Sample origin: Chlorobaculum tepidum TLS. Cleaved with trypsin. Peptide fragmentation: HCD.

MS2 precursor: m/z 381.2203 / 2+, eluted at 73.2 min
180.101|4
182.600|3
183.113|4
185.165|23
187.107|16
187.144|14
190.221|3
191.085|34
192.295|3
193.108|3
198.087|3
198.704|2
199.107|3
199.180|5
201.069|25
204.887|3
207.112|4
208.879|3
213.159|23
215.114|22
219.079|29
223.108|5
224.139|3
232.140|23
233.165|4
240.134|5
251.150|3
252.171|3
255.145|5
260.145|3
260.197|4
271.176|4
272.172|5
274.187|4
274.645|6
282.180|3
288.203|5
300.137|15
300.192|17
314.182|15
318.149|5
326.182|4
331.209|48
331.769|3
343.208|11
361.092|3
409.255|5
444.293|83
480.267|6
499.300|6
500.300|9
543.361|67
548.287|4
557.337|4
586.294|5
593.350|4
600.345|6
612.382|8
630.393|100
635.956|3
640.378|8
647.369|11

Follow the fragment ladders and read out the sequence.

Precursor (2+) at m/z 381.2203: neutral mass 760.426 Da.

Start at 19.018 (water plus a proton) and follow the y series from the C-terminus:
y2 232.140: +213.122 = tentatively G + R, or N + V, order unknown
y3 331.209: +99.069 = V
y4 444.293: +113.084 = L/I
y5 543.361: +99.068 = V
y6 630.393: +87.032 = S
Last y ion to MH+: 131.04 = M

We read the b series from the N-terminus, starting from a proton (1.007):
b2 219.079: +218.072 = tentatively A + M(+15.99), or M + S, order unknown
b3 318.149: +99.070 = V

The steps fix MSVLV[gap 213.122], where a mass stands for residues that they leave open. L is written for L/I.

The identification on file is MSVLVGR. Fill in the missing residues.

213.122 Da is GR, whose residues add up to 213.123.
Whole peptide: calculated 760.427 Da, measured 760.426.

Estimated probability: 99%
Annotated peaks:
185.17,internal-VL-CO
187.11,internal-SV
191.09,a2
201.07,b2-H2O
213.16,internal-VL
215.11,y2-NH3
219.08,b2
232.14,y2
282.18,internal-SVL-H2O
300.14,b3-H2O
300.19,internal-SVL
314.18,y3-NH3
318.15,b3
331.21,y3
444.29,y4
543.36,y5
612.38,y6-H2O
630.39,y6